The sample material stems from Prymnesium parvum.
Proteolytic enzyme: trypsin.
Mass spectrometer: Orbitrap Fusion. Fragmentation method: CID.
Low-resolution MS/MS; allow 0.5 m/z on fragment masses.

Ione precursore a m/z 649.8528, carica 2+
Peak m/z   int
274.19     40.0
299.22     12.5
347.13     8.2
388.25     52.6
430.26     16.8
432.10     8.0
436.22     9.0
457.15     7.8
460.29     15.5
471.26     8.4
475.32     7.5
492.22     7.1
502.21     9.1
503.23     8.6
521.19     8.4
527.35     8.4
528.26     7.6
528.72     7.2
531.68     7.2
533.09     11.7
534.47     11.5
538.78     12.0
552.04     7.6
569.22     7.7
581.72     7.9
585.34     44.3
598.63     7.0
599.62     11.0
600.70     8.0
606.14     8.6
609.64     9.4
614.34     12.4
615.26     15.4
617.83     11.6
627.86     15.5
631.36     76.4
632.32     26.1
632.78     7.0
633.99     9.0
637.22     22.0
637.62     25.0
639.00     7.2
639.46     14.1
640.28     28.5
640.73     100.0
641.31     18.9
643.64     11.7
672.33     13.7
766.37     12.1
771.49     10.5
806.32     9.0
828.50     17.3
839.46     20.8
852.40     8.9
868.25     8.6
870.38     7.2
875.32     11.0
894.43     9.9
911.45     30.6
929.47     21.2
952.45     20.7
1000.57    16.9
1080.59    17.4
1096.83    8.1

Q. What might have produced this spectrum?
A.
1. GQLATGVQNPVSK (prob. 99%)

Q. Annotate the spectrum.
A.
430.26,y_4
672.33,y_6
771.49,y_7
828.50,y_8
929.47,y_9
1000.57,y_10
299.22,b_3
471.26,b_5
528.26,b_6
852.40,b_9-17
640.73,precursor-18^2

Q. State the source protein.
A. SHSP domain-containing protein (AB1Y20_007449, A0AB34IV21), residues 42 to 54.

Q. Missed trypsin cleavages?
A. Count: 0.

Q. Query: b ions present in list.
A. b3, b5 and b6.